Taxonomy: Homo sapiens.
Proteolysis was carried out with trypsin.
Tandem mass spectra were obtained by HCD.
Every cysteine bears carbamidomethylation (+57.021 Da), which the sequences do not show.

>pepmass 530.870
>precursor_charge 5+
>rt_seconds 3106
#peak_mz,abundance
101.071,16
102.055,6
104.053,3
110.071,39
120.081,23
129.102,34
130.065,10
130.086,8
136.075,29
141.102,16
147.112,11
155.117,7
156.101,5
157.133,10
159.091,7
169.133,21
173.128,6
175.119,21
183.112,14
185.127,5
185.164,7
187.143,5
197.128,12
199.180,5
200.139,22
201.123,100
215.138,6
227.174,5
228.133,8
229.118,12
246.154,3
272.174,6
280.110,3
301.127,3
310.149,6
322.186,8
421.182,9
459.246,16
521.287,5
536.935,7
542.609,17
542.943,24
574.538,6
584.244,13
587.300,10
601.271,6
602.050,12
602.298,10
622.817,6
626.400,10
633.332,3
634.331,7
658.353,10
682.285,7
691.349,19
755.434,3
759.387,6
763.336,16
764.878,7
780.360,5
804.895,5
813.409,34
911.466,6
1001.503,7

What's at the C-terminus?
R (arginine).

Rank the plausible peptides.
DLQTAHYPVPFHDKELTAQHFR
Chance of being right: 99%
Lower-ranked matches: none

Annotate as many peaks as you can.
175.12: y1
322.19: y2
459.25: y3
587.30: y4
658.35: y5
759.39: y6
1001.50: y8
622.82: y10^2
691.35: y11^2
764.88: y12^2
813.41: y13^2
542.61: y13^3
911.47: y15^2
229.12: b2
804.90: y13-17^2
201.12: a2
169.13: int(PV-28)
187.14: int(LT-28)
197.13: int(PV)
215.14: int(LT)
301.13: int(HY)
310.15: int(TAH)
101.07: imm Q
102.06: imm E
110.07: imm H
120.08: imm F
136.08: imm Y
542.94: y13^3 M+1

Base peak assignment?
m/z 201.123, ion a2, the first 2 residues (DL), charge 1+, minus CO.